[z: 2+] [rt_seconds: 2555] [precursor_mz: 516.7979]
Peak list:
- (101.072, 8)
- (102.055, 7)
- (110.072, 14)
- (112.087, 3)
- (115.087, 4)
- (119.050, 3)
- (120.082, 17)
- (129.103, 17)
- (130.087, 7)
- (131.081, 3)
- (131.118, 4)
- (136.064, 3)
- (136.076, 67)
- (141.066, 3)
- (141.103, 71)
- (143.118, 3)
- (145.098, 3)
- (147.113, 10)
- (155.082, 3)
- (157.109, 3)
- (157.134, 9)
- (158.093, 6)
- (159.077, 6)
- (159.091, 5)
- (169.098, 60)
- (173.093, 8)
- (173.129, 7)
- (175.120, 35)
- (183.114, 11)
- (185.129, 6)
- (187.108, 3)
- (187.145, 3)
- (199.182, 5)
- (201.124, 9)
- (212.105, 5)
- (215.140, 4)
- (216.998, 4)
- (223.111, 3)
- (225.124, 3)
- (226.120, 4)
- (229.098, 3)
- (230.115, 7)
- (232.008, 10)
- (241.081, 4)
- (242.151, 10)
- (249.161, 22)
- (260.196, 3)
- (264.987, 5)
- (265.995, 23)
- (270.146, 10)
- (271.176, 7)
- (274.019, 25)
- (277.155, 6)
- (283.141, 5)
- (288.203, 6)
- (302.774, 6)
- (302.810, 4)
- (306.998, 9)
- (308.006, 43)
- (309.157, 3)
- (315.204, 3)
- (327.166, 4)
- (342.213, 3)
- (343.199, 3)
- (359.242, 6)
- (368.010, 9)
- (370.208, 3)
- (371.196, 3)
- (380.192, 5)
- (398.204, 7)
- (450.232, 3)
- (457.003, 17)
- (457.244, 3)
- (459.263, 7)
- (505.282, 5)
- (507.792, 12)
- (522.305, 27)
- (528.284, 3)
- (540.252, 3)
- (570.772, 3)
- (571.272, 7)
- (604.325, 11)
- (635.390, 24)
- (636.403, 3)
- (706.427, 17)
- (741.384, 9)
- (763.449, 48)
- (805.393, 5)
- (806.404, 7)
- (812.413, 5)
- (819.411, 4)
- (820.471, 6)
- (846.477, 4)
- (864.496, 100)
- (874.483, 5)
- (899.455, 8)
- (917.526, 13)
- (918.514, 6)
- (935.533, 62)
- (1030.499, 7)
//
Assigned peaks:
y(1) 175.12
y(2) 288.20
y(3) 359.24
y(4) 522.31
y(5) 635.39
y(6) 706.43
y(7) 763.45
y(8) 864.50
y(9) 935.53
b(2) 169.10
b(3) 270.15
b(4) 327.17
b(5) 398.20
y(1)-H2O 157.11
y(1)-NH3 158.09
y(2)-NH3 271.18
y(3)-NH3 342.21
y(4)-NH3 505.28
y(9)-H2O 917.53
y(9)-NH3 918.51
y(9)-H2O(2+) 459.26
b(4)-H2O 309.16
b(5)-H2O 380.19
a(2) 141.10
a(3) 242.15
a(5) 370.21
parent-H2O(2+) 507.79
int TG-CO 131.08
int TG-H2O 141.07
int AT-CO 145.10
int AT-H2O 155.08
int AI-CO 157.13
int TG 159.08
int AT 173.09
int AI 185.13
int ATG-H2O 212.11
int ATG 230.12
int IY-CO 249.16
int IY 277.16
int TGAI 343.20
immonium R-NH3 112.09
immonium Y 136.08
Possible sequences:
- PATGAIYALR (prob. 0.99)
Elemental formula: C47H77N13O13
Precursor mass error: +4.7 ppm
Explained intensity: 62%
Bond coverage: 9 of 9
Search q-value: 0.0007
Neutral mass: 1031.581 Da
Cleavage: one end was not made by the enzyme
Order not shown by the fragments: none

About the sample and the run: The study's record names Mus musculus and Rattus norvegicus. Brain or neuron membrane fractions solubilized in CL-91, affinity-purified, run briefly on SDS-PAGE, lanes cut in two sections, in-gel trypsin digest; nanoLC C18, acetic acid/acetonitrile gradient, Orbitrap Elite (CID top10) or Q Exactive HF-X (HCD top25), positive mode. The protein sample was treated with trypsin for digestion. Fragmented by HCD.